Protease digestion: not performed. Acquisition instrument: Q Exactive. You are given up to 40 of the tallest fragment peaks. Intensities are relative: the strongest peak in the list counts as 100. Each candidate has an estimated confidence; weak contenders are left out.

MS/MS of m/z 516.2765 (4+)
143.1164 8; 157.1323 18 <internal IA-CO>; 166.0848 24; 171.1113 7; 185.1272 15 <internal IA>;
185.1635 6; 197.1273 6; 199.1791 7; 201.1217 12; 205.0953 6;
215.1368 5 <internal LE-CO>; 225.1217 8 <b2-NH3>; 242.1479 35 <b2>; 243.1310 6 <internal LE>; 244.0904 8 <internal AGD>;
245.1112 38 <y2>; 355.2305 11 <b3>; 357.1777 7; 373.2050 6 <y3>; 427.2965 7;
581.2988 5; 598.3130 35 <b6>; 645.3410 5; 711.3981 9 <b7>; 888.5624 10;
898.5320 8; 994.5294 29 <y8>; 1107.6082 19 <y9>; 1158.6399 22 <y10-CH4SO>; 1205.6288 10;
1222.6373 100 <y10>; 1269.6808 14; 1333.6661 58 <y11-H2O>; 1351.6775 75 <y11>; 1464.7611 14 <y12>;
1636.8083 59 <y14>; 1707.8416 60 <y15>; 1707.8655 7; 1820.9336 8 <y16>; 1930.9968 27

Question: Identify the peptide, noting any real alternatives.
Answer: IQIAGDLEDLAM[Oxidation]KFKKPE [99%]

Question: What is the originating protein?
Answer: Putative phospholipase B-like 1 (Y37D8A.2, Q9XWV2), residues 183 to 200.